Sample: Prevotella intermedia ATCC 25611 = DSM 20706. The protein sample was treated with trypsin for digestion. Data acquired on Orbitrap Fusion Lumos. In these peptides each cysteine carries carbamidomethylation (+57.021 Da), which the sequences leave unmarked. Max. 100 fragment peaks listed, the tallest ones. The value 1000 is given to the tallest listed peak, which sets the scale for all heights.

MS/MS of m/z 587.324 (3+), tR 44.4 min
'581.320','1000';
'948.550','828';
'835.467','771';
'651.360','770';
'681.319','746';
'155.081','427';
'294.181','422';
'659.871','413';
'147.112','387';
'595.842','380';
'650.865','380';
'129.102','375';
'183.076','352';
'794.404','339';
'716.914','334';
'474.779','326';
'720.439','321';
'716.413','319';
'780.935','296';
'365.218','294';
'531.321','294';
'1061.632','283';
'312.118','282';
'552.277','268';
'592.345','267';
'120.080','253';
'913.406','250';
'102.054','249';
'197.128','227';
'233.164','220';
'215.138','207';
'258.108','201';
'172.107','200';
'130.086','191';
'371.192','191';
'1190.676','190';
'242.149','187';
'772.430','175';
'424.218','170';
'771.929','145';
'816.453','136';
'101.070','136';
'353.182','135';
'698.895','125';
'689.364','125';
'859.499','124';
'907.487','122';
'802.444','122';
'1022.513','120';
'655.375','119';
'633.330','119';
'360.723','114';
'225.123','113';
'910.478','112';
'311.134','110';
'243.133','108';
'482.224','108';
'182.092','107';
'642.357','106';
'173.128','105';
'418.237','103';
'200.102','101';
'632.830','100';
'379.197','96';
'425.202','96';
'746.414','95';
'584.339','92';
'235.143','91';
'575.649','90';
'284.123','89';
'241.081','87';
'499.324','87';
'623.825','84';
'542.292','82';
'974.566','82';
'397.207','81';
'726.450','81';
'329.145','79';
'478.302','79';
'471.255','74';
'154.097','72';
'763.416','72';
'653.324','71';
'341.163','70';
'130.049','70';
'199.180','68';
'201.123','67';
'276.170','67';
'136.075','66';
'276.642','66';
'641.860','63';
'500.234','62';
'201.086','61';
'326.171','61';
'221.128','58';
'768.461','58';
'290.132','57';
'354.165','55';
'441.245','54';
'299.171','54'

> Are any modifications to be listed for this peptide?
No reportable modification.

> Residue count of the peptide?
A total of 15 residues.

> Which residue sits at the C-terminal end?
It is lysine (K).

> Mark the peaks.
147.11 y1 +K, 294.18 y2 +F, 365.22 y3 +A, 478.30 y4 +I, 592.35 y5 +N, 720.44 y6 +K, 360.72 y6 2+, 835.47 y7 +D, 418.24 y7 2+, 948.55 y8 +L, 474.78 y8 2+, 1061.63 y9 +I, 531.32 y9 2+, 1190.68 y10 +E, 595.84 y10 2+, 659.87 y11 2+ +Q, 716.41 y12 2+ +L, 780.94 y13 2+ +E, 816.45 y14 2+ +A, 200.10 b2 +QA, 329.15 b3 +E, 129.10 y1-H2O, 130.09 y1-NH3, 276.17 y2-H2O, 650.87 y11-H2O 2+, 651.36 y11-NH3 2+, 771.93 y13-H2O 2+, 182.09 b2-H2O, 183.08 b2-NH3, 311.13 b3-H2O, 312.12 b3-NH3, 424.22 b4-H2O, 425.20 b4-NH3, 552.28 b5-H2O, 681.32 b6-H2O, 794.40 b7-H2O, 907.49 b8-H2O, 1022.51 b9-H2O, 632.83 b11-H2O 2+, 101.07 a1, 172.11 a2, 581.32 parent-H2O 3+, 201.09 int(AE), 215.14 int(EL-CO), 225.12 int(EL-H2O), 242.15 int(LQ), 243.13 int(EL), 258.11 int(QE), 299.17 int(NIA), 353.18 int(ELQ-H2O), 371.19 int(ELQ), 471.26 int(LDKN), 500.23 int(ELQE), 102.05 imm(E), 120.08 imm(F), 633.33 b11-H2O 2+ 13C, 716.91 y12 2+ 13C, 772.43 y13-H2O 2+ 13C

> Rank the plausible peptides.
QAELQEILDKNIAFK (confidence 99%)

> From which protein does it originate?
OmpH family outer membrane protein (CTM59_06875, A0A2M8TPC8), residues 89 to 103; the same sequence is also encoded elsewhere (other genes: 11).

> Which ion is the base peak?
m/z 581.320 is assigned as parent-H2O 3+, that is, the whole peptide after loss of water.